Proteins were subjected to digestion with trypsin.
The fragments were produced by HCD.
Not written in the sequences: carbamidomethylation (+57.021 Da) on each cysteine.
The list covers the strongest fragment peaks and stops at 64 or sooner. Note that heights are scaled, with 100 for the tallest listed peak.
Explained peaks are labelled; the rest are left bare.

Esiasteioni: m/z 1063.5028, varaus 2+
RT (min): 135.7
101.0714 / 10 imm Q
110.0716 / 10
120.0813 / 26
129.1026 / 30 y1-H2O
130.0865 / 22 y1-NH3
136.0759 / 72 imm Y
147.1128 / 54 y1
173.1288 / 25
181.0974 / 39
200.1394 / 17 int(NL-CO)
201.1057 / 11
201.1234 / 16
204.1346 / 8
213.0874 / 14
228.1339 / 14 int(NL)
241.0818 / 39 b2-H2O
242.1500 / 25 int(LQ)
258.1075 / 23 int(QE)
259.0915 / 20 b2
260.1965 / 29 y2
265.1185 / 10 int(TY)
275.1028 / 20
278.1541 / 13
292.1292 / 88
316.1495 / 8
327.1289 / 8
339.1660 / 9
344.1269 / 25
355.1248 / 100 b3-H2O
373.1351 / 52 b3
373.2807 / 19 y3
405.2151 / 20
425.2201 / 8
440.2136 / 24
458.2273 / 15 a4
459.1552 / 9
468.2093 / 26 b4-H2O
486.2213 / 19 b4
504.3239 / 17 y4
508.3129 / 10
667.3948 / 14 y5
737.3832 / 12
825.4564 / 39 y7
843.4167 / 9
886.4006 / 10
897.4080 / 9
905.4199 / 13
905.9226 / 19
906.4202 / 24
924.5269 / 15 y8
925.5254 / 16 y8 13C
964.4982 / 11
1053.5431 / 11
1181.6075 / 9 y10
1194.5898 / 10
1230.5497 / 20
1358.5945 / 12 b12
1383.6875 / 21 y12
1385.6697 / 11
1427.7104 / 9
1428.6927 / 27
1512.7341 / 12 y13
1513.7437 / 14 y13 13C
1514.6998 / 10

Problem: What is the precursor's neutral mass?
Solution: 2124.991 Da, which is the difference m/z − 1.00728 multiplied by 2.

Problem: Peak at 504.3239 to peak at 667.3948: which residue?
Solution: The gap equals 163.0709 and corresponds to tyrosine (Y), which has a residue mass of 163.0633.

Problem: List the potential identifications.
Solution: EENLQEN(+0.98)SQEVGTYMLLK
P(correct): 0.90
Also possible: EENLQENSQ(+0.98)EVGTYMLLK (0.10)
These differ only in where the modification sits.

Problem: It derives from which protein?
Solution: Alanine--glyoxylate aminotransferase 2, mitochondrial (AGXT2, Q9BYV1), residues 400 to 417.

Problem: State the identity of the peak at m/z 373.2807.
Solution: The ion y3 accounts for m/z 373.2807: the last 3 residues (LLK), charge 1+.